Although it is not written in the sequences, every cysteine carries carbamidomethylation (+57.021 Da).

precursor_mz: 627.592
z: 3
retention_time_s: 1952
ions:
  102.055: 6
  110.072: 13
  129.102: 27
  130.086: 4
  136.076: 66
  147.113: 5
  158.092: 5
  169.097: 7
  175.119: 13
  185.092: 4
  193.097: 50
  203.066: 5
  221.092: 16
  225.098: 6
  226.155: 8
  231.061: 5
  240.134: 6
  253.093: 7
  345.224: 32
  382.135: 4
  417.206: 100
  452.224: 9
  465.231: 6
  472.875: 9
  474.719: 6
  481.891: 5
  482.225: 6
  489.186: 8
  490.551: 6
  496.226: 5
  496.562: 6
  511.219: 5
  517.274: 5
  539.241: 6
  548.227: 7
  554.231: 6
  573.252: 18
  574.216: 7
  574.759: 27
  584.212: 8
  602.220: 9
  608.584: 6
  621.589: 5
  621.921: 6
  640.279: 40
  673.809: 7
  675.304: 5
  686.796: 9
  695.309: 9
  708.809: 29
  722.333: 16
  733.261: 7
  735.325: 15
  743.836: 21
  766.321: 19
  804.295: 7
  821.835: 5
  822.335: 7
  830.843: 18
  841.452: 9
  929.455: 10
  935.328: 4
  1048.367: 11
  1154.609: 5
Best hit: GYEDHMAEDCRGDIGR
How sure: 99%
Matched intensity: 68%; Source protein: ELAV-like protein 1 (ELAVL1, Q15717); Position in protein: 4-19; Organism: Homo sapiens; Measured neutral mass: 1879.754 Da; Order not shown by the fragments: C10-R11, G12-D13, I14-G15
Ions assigned:
E immonium: 102.055
H immonium: 110.072
Y immonium: 136.076
y1-17: 158.092
y1: 175.119
a2: 193.097
b2: 221.092
int DH-28: 225.098
int DH: 253.093
y3: 345.224
int EDH: 382.135
y7(2+): 417.206
y8(2+): 474.719
int DCRG: 489.186
y13(3+): 511.219
y5: 517.274
y9(2+): 539.241
y14(3+): 554.231
y10(2+): 574.759
b5-18: 584.212
b5: 602.220
y15(3+): 608.584
parent-18(3+): 621.589
parent-17(3+): 621.921
y11(2+): 640.279
y12(2+): 708.809
b6: 733.261
y13(2+): 766.321
b7: 804.295
y14-18(2+): 821.835
y14-17(2+): 822.335
y14(2+): 830.843
b9: 1048.367

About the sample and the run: Taxonomy: Homo sapiens. Sample details: material: kidney tissue; method: LC-MS/MS, Q Exactive HF. Fragmentation used: HCD.